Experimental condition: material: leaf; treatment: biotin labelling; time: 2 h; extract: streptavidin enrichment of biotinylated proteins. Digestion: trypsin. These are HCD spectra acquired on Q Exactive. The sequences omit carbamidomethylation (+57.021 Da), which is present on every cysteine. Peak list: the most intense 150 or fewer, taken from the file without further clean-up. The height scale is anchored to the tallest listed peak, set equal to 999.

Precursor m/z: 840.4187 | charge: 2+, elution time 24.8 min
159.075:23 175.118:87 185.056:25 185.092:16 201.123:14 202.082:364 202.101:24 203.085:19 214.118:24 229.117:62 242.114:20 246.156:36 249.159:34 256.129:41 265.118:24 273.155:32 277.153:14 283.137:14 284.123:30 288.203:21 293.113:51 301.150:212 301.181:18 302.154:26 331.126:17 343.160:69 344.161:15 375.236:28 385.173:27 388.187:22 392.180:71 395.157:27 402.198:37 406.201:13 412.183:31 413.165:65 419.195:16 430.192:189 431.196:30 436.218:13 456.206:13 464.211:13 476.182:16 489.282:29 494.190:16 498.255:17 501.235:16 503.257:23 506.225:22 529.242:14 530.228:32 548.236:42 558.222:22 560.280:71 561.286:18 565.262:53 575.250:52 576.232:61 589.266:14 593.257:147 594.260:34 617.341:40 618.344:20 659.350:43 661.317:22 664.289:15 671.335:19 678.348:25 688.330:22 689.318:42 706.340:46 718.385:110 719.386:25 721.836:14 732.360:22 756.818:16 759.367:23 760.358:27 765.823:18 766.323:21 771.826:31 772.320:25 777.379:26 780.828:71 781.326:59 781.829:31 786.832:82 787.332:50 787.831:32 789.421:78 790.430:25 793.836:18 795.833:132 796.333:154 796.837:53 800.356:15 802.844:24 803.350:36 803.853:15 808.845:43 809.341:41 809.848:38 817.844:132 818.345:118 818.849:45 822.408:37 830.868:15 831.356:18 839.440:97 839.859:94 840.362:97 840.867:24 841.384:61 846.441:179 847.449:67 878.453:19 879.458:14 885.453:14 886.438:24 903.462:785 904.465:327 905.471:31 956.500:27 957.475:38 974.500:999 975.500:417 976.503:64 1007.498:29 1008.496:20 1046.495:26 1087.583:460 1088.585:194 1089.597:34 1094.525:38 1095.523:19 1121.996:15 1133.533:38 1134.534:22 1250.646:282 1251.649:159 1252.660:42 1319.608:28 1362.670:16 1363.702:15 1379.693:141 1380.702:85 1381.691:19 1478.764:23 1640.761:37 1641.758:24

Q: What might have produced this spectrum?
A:
- SNVEYIAGGATQNSIR: 0.99

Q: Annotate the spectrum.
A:
- 175.118: y1
- 288.203: y2
- 375.236: y3
- 489.282: y4
- 617.341: y5
- 718.385: y6
- 789.421: y7
- 846.441: y8
- 903.462: y9
- 974.500: y10
- 1087.583: y11
- 1250.646: y12
- 1379.693: y13
- 1478.764: y14
- 202.082: b2
- 301.150: b3
- 430.192: b4
- 593.257: b5
- 706.340: b6
- 777.379: b7
- 885.453: y9-H2O
- 886.438: y9-NH3
- 956.500: y10-H2O
- 957.475: y10-NH3
- 1362.670: y13-NH3
- 185.056: b2-NH3
- 283.137: b3-H2O
- 284.123: b3-NH3
- 412.183: b4-H2O
- 413.165: b4-NH3
- 575.250: b5-H2O
- 576.232: b5-NH3
- 688.330: b6-H2O
- 689.318: b6-NH3
- 759.367: b7-H2O
- 760.358: b7-NH3
- 273.155: a3
- 402.198: a4
- 565.262: a5
- 678.348: a6
- 201.123: internal SI
- 214.118: internal NV
- 229.117: internal VE
- 249.159: internal YI-CO
- 265.118: internal EY-CO
- 277.153: internal YI
- 293.113: internal EY
- 343.160: internal NVE
- 392.180: internal VEY
- 506.225: internal NVEY
- 203.085: b2 13C
- 302.154: b3 13C
- 344.161: internal NVE 13C
- 431.196: b4 13C
- 594.260: b5 13C
- 618.344: y5 13C
- 719.386: y6 13C
- 790.430: y7 13C
- 847.449: y8 13C
- 904.465: y9 13C
- 905.471: y9 13C2
- 975.500: y10 13C
- 976.503: y10 13C2
- 1088.585: y11 13C
- 1089.597: y11 13C2
- 1251.649: y12 13C
- 1252.660: y12 13C2
- 1380.702: y13 13C